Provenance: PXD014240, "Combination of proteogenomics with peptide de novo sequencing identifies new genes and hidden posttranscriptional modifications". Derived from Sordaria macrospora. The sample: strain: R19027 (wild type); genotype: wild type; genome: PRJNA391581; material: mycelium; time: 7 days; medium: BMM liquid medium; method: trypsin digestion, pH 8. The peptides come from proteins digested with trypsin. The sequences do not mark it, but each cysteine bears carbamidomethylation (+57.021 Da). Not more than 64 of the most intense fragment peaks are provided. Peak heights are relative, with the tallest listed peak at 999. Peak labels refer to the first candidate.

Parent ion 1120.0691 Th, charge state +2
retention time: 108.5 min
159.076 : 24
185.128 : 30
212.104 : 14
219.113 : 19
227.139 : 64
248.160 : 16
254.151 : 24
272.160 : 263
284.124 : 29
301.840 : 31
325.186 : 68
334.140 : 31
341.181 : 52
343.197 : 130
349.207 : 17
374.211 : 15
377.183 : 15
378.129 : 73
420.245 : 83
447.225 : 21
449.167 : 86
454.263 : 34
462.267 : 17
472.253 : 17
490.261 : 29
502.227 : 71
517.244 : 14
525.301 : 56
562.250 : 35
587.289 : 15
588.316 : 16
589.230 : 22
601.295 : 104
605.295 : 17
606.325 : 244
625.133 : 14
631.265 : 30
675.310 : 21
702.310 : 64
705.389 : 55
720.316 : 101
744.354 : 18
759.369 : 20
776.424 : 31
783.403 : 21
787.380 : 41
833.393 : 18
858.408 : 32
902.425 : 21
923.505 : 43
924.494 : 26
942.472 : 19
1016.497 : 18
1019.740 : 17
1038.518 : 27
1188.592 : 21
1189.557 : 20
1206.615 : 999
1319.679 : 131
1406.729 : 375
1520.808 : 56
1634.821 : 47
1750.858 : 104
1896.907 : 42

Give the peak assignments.
y2 +TK (248.160); y3 +T (349.207); y4 +A (420.245); y5 +W (606.325); y6 +V (705.389); y7 +A (776.424); y8 +F (923.505); y9 +D (1038.518); y11 +PA (1206.615); y12 +L (1319.679); y13 +S (1406.729); y15 +DI (1634.821); y17 +FD (1896.907); b2 +SA (159.076); b3 +L (272.160); b4 +A (343.197); b5 +F (490.261); b6 +D (605.295); b7 +D (720.316); b8 +I (833.393); y5-H2O (588.316); y11-H2O (1188.592); b3-H2O (254.151); b4-H2O (325.186); b5-H2O (472.253); b6-H2O (587.289); b7-H2O (702.310); b9-H2O (902.425); a5 (462.267); int(AL) (185.128); int(AF) (219.113); int(PAD) (284.124); int(AFD) (334.140); int(FDD) (378.129); int(LAFD) (447.225); int(AFDD) (449.167); int(PADFA) (502.227); int(PADFAV) (601.295)

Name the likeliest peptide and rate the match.
* SALAFDDISLPADFAVWATTK - 99%

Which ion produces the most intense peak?
Ion y11 is the peak at m/z 1206.615: the last 11 residues (PADFAVWATTK), charge 1+.